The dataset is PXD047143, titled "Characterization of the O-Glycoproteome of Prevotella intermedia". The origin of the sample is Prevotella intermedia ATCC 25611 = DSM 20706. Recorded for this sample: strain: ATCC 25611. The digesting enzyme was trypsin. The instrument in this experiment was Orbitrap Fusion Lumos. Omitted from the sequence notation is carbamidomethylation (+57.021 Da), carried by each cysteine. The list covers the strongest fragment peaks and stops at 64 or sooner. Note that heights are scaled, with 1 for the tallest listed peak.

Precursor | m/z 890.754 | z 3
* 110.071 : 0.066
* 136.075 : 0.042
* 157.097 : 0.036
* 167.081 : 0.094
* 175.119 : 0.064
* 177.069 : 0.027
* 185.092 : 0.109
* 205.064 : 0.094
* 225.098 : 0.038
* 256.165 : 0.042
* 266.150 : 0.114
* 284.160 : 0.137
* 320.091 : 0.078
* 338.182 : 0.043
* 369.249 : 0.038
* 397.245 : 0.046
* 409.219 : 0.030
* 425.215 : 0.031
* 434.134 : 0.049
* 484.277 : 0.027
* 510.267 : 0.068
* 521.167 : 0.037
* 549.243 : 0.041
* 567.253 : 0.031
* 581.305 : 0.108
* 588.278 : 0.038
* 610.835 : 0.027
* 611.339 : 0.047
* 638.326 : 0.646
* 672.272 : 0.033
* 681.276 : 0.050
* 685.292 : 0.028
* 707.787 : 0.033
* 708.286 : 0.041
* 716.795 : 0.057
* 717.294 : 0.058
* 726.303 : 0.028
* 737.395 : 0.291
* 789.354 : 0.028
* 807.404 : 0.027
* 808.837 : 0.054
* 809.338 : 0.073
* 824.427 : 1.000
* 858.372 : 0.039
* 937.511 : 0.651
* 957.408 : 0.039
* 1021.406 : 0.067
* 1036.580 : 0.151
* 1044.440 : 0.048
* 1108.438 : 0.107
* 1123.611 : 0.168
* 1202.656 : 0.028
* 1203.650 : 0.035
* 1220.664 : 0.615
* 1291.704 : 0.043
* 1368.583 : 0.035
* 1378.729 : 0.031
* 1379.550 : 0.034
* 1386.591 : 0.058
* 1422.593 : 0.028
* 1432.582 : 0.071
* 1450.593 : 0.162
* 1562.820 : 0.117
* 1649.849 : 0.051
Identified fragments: {"175.12": "y1 +R", "338.18": "y2 +Y", "409.22": "y3 +A", "510.27": "y4 +T", "581.31": "y5 +A", "638.33": "y6 +G", "737.40": "y7 +V", "824.43": "y8 +S", "937.51": "y9 +I", "1036.58": "y10 +V", "1123.61": "y11 +S", "1220.66": "y12 +P", "610.84": "y12 2+", "1291.70": "y13 +A", "1378.73": "y14 +S", "1562.82": "y16 +PS", "1649.85": "y17 +S", "205.06": "b2 +M(ox)G", "320.09": "b3 +D", "434.13": "b4 +N", "521.17": "b5 +S", "1021.41": "b9", "1108.44": "b10 +S", "1379.55": "b13 +PSS", "1450.59": "b14 +A", "807.40": "y8-NH3", "1202.66": "y12-H2O", "957.41": "b9-CH4SO", "1044.44": "b10-CH4SO", "681.28": "b13-H2O 2+", "1386.59": "b14-CH4SO", "1432.58": "b14-H2O", "716.80": "b14-H2O 2+", "808.84": "b16-H2O 2+", "858.37": "b17-H2O 2+", "177.07": "a2", "1422.59": "a14", "157.10": "int VG", "167.08": "int SP-H2O", "185.09": "int SP", "225.10": "int HS", "266.15": "int PSV-H2O", "284.16": "int PSV", "397.25": "int PSVI", "425.22": "int SIHS", "484.28": "int PSVIS", "110.07": "imm H", "136.08": "imm Y", "717.29": "b14-H2O 2+ 13C", "809.34": "b16-H2O 2+ 13C", "1203.65": "y12-H2O 13C"}
Likeliest peptide: M(ox)GDNSYSIHSPSSAPSVISVGATAYR
P(correct): 99%
Modified residues: oxidation on M1
Chemical formula: C113H176N32O41S
Matched intensity: 93%
Bonds covered: 20 of 25
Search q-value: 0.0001
Neutral mass: 2669.240 Da